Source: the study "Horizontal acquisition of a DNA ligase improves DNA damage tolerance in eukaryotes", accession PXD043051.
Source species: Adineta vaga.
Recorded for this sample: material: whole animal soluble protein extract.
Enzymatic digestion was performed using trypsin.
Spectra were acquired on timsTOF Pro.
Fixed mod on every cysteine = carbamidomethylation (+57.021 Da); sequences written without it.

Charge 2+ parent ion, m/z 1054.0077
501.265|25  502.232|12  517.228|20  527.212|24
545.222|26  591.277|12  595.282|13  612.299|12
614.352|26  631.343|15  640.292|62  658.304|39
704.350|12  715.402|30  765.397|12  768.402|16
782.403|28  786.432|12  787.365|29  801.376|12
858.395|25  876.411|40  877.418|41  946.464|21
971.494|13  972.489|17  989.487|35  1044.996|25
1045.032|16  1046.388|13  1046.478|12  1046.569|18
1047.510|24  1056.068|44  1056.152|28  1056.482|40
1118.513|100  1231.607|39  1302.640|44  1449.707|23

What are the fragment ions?
501.265 y4; 614.352 y5; 715.402 y6; 786.432 y7; 946.464 y8; 1118.513 y10; 1231.607 y11; 1302.640 y12; 1449.707 y13; 545.222 b6; 658.304 b7; 876.411 b9; 989.487 b10; 527.212 b6-H2O; 640.292 b7-H2O; 787.365 b8-H2O; 858.395 b9-H2O; 971.494 b10-H2O; 517.228 a6; 1044.996 precursor-H2O++; 877.418 b9 iso1

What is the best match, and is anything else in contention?
1. GVEDGSIFAIGDCATIEQPK, probability 99%

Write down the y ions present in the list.
y4, y5, y6, y7, y8, y10, y11, y12 and y13.

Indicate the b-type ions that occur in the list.
b6, b7, b9 and b10.

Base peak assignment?
m/z 1118.513 is labelled y10, which refers to the last 10 residues (GDCATIEQPK), charge 1+.

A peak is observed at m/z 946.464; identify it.
The ion observed at m/z 946.464 is y8. It represents the last 8 residues (CATIEQPK), charge 1+.